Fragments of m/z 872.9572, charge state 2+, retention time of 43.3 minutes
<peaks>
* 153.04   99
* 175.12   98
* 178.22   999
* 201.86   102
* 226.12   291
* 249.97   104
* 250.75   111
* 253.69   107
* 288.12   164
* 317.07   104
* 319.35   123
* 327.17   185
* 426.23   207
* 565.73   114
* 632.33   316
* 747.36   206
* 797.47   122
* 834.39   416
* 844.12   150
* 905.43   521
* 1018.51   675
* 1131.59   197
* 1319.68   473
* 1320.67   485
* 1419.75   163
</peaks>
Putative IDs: {"TPQVSTILASDGSEIAR": "confident, 99%"}
Mods: none
Explained intensity: 62%
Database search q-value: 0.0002
Protein: Penicillin-binding protein 1A (ponA1, A0R7G2)
Location: 107-123
Precursor neutral mass: 1743.900 Da
Residues whose order the peaks leave open: T1-Q3, S5-T6, G12-A16
Fragment annotation:
<peaks>
* 153.04   99 n/a
* 175.12   98 y1
* 178.22   999 n/a
* 201.86   102 n/a
* 226.12   291 internal-PQ
* 249.97   104 n/a
* 250.75   111 n/a
* 253.69   107 n/a
* 288.12   164 n/a
* 317.07   104 n/a
* 319.35   123 n/a
* 327.17   185 b3
* 426.23   207 b4
* 565.73   114 n/a
* 632.33   316 y6
* 747.36   206 y7
* 797.47   122 n/a
* 834.39   416 y8
* 844.12   150 n/a
* 905.43   521 y9
* 1018.51   675 y10
* 1131.59   197 y11
* 1319.68   473 y13
* 1320.67   485 y13 M+1
* 1419.75   163 n/a
</peaks>

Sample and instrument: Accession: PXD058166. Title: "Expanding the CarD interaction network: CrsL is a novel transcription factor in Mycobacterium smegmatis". Species: Mycolicibacterium smegmatis. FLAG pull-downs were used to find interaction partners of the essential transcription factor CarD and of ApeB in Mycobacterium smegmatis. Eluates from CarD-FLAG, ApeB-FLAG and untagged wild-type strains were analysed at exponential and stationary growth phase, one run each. Anti-FLAG M2 resin immunoprecipitation from lysates, elution with 3x FLAG peptide, tryptic digestion; nanoLC on Acclaim PepMap100 50 cm column coupled to Orbitrap Fusion Lumos, label-free. Conditions of this sample: material: cells; genotype: CarD-FLAG; treatment: anhydrotetracycline induction; dose: 1 ng/mL anhydrotetracycline; time: stationary phase (24 h); medium: Middlebrook 7H9 with 0.2% glycerol and 0.05% Tween 80; extract: anti-FLAG immunoprecipitation eluate. The digesting enzyme was trypsin. Peptides were fragmented with HCD and the spectra were recorded on Orbitrap Fusion Lumos.